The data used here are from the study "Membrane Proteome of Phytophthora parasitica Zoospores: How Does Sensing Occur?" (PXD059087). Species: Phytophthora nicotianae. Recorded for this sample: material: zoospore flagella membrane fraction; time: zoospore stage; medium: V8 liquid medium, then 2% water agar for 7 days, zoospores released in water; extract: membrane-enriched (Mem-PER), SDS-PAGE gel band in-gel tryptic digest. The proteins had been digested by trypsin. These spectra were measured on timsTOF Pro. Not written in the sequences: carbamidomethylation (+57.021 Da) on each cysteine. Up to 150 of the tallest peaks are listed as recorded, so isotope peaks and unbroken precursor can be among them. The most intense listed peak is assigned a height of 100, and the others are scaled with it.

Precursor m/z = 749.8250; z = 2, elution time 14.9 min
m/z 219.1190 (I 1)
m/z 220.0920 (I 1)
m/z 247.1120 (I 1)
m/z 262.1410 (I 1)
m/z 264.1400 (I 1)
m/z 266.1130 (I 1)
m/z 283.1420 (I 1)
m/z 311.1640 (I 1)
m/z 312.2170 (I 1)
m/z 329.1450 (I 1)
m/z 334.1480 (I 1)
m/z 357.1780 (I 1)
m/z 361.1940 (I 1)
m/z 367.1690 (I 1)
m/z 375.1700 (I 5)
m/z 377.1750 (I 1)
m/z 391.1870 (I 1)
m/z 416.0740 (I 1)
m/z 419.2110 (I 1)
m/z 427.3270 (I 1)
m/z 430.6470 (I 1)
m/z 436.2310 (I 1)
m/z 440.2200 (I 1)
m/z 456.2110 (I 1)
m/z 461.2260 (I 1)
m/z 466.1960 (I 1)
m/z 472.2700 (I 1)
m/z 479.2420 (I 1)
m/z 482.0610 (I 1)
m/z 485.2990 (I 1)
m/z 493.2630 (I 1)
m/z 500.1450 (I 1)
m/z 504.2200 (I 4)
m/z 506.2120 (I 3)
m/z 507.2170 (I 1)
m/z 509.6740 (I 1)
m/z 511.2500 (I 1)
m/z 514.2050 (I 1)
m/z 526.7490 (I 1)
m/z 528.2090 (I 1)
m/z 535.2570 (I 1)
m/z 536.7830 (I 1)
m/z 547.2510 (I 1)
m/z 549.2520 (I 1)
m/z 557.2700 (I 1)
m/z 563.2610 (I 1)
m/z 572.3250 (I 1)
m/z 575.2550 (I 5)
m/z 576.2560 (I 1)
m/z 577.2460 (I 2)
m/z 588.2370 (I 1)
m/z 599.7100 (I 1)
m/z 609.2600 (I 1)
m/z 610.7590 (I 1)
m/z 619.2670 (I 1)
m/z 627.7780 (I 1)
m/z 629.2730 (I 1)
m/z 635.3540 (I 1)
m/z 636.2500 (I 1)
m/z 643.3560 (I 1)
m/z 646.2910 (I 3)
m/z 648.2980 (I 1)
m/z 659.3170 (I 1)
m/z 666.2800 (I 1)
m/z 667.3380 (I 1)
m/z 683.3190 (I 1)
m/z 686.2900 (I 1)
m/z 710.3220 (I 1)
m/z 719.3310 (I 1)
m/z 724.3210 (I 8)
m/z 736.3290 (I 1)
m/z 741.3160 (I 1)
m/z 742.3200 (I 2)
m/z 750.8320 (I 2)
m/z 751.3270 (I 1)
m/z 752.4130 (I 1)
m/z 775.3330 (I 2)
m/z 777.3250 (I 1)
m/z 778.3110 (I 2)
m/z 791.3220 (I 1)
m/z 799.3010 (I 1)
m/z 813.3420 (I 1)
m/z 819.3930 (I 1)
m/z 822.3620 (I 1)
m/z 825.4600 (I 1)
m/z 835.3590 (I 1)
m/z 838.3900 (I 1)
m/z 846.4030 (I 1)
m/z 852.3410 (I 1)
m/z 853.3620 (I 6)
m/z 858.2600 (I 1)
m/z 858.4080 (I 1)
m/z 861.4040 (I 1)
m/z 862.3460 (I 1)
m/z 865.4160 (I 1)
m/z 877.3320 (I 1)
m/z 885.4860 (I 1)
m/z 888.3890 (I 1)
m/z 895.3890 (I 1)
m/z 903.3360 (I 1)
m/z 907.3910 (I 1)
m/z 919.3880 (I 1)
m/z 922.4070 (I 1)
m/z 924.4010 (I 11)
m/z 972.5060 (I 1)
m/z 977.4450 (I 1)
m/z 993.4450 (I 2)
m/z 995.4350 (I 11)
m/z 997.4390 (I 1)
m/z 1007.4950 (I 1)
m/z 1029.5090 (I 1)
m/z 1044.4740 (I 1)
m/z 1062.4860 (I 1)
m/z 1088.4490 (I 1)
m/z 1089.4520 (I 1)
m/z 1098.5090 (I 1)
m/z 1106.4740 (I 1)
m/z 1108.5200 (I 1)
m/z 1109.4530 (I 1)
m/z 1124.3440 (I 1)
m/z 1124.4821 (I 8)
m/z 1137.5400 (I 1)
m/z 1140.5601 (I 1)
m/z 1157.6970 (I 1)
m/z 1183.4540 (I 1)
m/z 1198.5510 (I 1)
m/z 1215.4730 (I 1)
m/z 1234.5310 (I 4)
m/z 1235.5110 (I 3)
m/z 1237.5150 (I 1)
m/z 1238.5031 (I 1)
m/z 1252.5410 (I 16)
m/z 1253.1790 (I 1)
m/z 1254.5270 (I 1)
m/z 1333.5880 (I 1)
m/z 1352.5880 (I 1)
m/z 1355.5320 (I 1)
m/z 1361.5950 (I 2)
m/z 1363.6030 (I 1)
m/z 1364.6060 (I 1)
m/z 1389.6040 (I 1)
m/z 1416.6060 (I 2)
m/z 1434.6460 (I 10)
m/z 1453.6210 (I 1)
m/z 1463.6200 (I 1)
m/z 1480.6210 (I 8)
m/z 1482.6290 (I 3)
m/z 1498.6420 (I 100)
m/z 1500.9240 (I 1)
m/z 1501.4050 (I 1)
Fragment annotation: 1498.6420: precursor+, 1252.5410: y11+, 924.4010: y8+, 995.4350: y9+, 1124.4821: y10+, 724.3210: y6+, 853.3620: y7+, 575.2550: b5+, 375.1700: b3+, 1234.5310: y11-H2O+, 504.2200: b4+, 646.2910: b6+, 1235.5110: y11-NH3+, 506.2120: y4+, 775.3330: b7+, 577.2460: y5+, 993.4450: b9+, 922.4070: b8+, 219.1190: a2+, 247.1120: b2+, 576.2560: b5+ isotope, 1237.5150: b11+, 835.3590: y7-H2O+, 741.3160: precursor-NH3++, 507.2170: y4+ isotope, 262.1410: y2+, 1333.5880: y12-H2O+, 440.2200: b4-CH4SO+, 629.2730: b6-NH3+, 1106.4740: y10-H2O+, 329.1450: int(QEA), 357.1780: int(VQE), 1044.4740: b10-CH4SO+, 391.1870: y3+, 858.4080: b8-CH4SO+
Leading candidate: M(ox)VQEAAEFADEDK
Confidence in the match: high, 99%
Elemental formula: C62H95N15O26S | Matched intensity: 74% | Bond coverage: 10 of 12 | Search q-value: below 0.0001 | Measured neutral mass: 1497.635 Da